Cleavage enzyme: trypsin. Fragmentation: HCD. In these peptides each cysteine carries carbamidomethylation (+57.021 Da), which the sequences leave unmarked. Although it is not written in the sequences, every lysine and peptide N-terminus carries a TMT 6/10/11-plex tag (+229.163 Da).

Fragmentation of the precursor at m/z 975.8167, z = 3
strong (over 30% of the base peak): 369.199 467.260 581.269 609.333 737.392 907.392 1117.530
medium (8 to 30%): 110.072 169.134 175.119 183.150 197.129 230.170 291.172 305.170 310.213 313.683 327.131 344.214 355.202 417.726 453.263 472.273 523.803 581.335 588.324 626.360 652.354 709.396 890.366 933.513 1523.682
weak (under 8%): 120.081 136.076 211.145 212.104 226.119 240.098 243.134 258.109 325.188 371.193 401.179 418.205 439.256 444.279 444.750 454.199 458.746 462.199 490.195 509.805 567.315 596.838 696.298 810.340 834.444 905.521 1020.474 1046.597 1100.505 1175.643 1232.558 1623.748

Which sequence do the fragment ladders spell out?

The uncharged mass of the precursor at m/z 975.8167 (3+) is 2924.428 Da.

y series (read from the C-terminus; start 19.018, water plus a proton):
y1 175.119: +156.101 = R
y3 418.205: +243.086 = possibly D + Q, or E + N, or G + W
y4 581.269: +163.064 = Y
y5 696.298: +115.029 = D
y6 810.340: +114.042 = N
y7 907.392: +97.052 = P
y8 1020.474: +113.082 = L/I
y9 1117.530: +97.056 = P
y10 1232.558: +115.028 = D
y(n) 1523.682: +291.124 = possibly Q + Y
MH+ - last y ion: 1401.75 = a gap, left open

From the N-terminus, the b series, with one proton (1.007) as its origin:
b1 344.214: +343.207 = N with the terminal +229.16
b2 472.273: +128.059 = Q
b3 609.333: +137.060 = H
b4 737.392: +128.059 = Q
b5 834.444: +97.052 = P
b6 933.513: +99.069 = V
b7 1046.597: +113.084 = L/I
b8 1175.643: +129.046 = E

Between the cleavages of b 1175.643 and y 1523.682, by the precursor mass: 227.12 = possibly L/I + N, or Q + V

Putting the steps together: NQHQPVLE[227.12][291.124]DPLPNDY[243.086]R. This is not a full sequence. L = Leu or Ile.

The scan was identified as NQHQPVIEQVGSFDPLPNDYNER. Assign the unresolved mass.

227.12 Da is QV, whose residues add up to 227.127.
291.124 Da is GSF, whose residues add up to 291.122.
243.086 Da is NE, whose residues add up to 243.086.
The whole peptide comes to 2924.426 Da, against 2924.428 measured.

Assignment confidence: firm
Fragment matches:
175.119 → y1+
418.205 → y3+
581.269 → y4+
696.298 → y5+
810.340 → y6+
907.392 → y7+
454.199 → y7++
1020.474 → y8+
1117.530 → y9+
1232.558 → y10+
1523.682 → y13+
344.214 → b1+
472.273 → b2+
609.333 → b3+
305.170 → b3++
737.392 → b4+
369.199 → b4++
834.444 → b5+
417.726 → b5++
933.513 → b6+
467.260 → b6++
1046.597 → b7+
523.803 → b7++
1175.643 → b8+
588.324 → b8++
652.354 → b9++
401.179 → y3-NH3+
890.366 → y7-NH3+
1100.505 → y9-NH3+
458.746 → b6-NH3++
444.279 → a2+
581.335 → a3+
709.396 → a4+
905.521 → a6+
169.134 → int PV-CO
183.150 → int PL-CO
197.129 → int PV
211.145 → int PL
212.104 → int PN
226.119 → int QP
240.098 → int EQ-H2O
243.134 → int IE
258.109 → int EQ
310.213 → int PVI
325.188 → int QPV
327.131 → int PND
371.193 → int IEQ
439.256 → int PVIE
490.195 → int PNDY
567.315 → int PVIEQ
110.072 → imm H
120.081 → imm F
136.076 → imm Y
230.170 → cleaved tag